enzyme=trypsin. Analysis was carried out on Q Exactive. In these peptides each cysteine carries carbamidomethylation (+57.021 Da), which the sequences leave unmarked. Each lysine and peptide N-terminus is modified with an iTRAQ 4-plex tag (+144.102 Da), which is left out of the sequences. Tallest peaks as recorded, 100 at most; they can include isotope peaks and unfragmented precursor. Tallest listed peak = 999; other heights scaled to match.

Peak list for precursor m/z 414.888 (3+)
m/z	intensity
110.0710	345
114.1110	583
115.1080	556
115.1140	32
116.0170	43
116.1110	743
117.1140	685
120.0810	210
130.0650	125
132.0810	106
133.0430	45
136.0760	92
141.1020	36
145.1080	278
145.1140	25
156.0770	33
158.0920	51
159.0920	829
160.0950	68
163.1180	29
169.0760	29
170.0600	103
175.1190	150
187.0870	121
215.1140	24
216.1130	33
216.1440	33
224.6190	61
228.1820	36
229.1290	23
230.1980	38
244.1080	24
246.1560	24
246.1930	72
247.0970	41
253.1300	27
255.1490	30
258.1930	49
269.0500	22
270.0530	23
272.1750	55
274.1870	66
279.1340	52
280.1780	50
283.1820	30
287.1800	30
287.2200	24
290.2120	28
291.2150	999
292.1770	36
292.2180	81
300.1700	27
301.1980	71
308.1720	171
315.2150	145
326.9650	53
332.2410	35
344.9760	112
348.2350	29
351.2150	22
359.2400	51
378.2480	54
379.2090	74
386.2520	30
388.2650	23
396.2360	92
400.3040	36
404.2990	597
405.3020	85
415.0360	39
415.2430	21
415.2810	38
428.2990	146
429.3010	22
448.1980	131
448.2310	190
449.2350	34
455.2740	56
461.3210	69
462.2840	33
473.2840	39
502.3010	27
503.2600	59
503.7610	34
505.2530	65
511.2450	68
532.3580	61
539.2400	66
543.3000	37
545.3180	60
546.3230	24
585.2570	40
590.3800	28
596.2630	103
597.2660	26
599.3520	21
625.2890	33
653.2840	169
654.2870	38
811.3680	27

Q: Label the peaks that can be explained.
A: 291.2150 [y(1) +K]; 404.2990 [y(2) +L]; 590.3800 [y(3) +W]; 308.1720 [b(1) +Y]; 379.2090 [b(2) +A]; 539.2400 [b(3) +C]; 596.2630 [b(4) +G]; 653.2840 [b(5) +G]; 274.1870 [y(1)-NH3]; 287.1800 [y(3)-NH3(2+)]; 280.1780 [a(1)]; 351.2150 [a(2)]; 511.2450 [a(3)]; 625.2890 [a(5)]; 216.1130 [internal GW-CO]; 244.1080 [internal GW]; 272.1750 [internal WL-CO]; 300.1700 [internal WL]; 133.0430 [C(cam) immonium]; 136.0760 [Y immonium]; 159.0920 [W immonium]; 145.1080 [whole tag]; 114.1110 [reporter ion]; 115.1080 [reporter ion]; 115.1140 [reporter ion]; 116.1110 [reporter ion]; 117.1140 [reporter ion]; 160.0950 [W immonium+i]; 292.2180 [y(1)+i]; 405.3020 [y(2)+i]; 597.2660 [b(4)+i]; 654.2870 [b(5)+i]

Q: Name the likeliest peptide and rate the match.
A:
1. YACGGWLK (prob. 0.98)

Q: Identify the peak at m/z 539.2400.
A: Peak at m/z 539.2400, assigned b(3): the first 3 residues (YAC), charge 1+.